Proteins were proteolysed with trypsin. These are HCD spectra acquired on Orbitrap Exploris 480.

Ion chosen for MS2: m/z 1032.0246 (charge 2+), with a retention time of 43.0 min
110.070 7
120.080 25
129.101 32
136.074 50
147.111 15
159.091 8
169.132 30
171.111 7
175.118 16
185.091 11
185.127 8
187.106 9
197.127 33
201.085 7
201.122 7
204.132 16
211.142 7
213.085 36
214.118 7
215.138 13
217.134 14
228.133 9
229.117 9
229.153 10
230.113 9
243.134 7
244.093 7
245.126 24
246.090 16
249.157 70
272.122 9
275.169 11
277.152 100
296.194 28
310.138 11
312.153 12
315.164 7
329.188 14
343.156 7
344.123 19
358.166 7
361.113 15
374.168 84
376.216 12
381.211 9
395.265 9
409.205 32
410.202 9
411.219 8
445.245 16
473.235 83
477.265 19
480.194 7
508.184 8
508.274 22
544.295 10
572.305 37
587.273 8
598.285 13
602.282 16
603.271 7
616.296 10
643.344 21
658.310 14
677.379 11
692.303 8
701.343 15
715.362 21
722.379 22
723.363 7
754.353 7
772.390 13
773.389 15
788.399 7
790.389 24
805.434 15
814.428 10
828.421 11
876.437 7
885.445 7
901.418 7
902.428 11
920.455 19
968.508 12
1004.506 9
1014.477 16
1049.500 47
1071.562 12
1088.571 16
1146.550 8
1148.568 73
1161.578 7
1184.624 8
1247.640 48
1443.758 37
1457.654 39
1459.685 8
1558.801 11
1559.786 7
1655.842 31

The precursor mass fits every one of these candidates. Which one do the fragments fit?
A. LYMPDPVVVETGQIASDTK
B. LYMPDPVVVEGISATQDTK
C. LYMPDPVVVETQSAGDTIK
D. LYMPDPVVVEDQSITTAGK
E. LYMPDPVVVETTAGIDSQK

Answer D: LYMPDPVVVEDQSITTAGK.

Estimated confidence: almost certain
Peak assignments: y1 (147.11), y2 (204.13), y3 (275.17), y4 (376.22), y5 (477.27), y7 (677.38), y8 (805.43), y9 (920.46), y10 (1049.50), y11 (1148.57), y12 (1247.64), y14 (1443.76), y14 2+ (722.38), y15 (1558.80), y16 (1655.84), y16 2+ (828.42), b2 (277.15), y1-H2O (129.10), y2-NH3 (187.11), y8-NH3 (788.40), a2 (249.16), int(TAG) (230.11), int(PVV) (296.19), int(PDP) (310.14), int(DPV) (312.15), int(MPD) (344.12), int(PVVV) (395.27), int(PDPV) (409.21), int(DPVV) (411.22), int(PDPVV) (508.27), immonium Y (136.07)